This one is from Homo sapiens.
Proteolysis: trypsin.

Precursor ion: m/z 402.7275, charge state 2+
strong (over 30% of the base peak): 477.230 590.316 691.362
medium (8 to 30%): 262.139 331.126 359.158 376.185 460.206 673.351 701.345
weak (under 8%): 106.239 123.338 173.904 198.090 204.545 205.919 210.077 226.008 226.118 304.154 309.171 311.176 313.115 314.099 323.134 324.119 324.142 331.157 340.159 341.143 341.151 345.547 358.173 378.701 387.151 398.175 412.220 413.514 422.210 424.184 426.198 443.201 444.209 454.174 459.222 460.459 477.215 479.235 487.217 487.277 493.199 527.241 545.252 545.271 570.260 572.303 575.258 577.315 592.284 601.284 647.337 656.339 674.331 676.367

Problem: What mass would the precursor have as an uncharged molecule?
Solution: The calculation (m/z − 1.00728) × 2 returns 803.440 Da.

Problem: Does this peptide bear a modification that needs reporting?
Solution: No, none.

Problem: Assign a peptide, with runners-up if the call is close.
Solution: ITITNDK
Certainty: very strong

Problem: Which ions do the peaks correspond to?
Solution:
- 262.139: y2
- 313.115: internal-TND-18
- 331.126: internal-TND
- 358.173: y3-18
- 359.158: y3-17
- 376.185: y3
- 444.209: internal-ITND
- 459.222: y4-18
- 460.206: y4-17
- 477.230: y4
- 572.303: y5-18
- 590.316: y5
- 673.351: y6-18
- 674.331: y6-17
- 691.362: y6

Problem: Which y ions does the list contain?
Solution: y2, y3, y4, y5 and y6.

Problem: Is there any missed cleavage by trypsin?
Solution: It has none.

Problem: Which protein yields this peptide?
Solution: Heat shock-related 70 kDa protein 2 (HSPA2, P54652), residues 504 to 510 (shared; other genes: 5).

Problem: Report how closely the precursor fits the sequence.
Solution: The error is +1.9 ppm, given a calculated m/z of 402.7267.